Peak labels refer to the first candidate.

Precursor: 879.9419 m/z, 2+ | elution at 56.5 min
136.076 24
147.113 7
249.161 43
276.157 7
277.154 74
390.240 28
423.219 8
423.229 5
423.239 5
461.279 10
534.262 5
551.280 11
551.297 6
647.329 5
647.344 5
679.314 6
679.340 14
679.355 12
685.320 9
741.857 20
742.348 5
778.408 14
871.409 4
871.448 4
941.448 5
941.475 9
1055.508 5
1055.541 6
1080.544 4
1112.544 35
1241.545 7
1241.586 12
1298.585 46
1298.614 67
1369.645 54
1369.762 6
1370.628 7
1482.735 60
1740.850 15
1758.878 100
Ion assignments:
m/z 147.113: y1 +K
m/z 276.157: y2 +E
m/z 423.219: y3 +F
m/z 551.280: y4 +Q
m/z 679.340: y5 +Q
m/z 778.408: y6 +V
m/z 941.475: y7 +Y
m/z 1055.508: y8 +N
m/z 1112.544: y9 +G
m/z 1241.586: y10 +E
m/z 1298.614: y11 +G
m/z 1369.645: y12 +A
m/z 685.320: y12 2+
m/z 1482.735: y13 +L
m/z 741.857: y13 2+
m/z 277.154: b2 +YL
m/z 390.240: b3 +L
m/z 461.279: b4 +A
m/z 647.344: b6 +GE
m/z 1080.544: b10
m/z 534.262: y4-NH3
m/z 249.161: a2
m/z 871.409: precursor-NH3 2+
m/z 1758.878: precursor
m/z 136.076: immonium Y
Sequences that fit:
1) YLLAGEGNYVQQFEK	confident, 99%
Mods: none | Molecular formula: C81H119N19O25 | Backbone bonds with an ion: 13 of 14 | Stretches of unproven order: Y1-L2

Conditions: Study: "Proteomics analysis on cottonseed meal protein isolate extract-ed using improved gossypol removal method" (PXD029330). Organism of origin: Gossypium hirsutum. Experimental condition: material: cottonseed meal protein isolate; treatment: gossypol removal (phosphoric acid in ethanol). The digestion used trypsin. Spectra from TripleTOF 6600.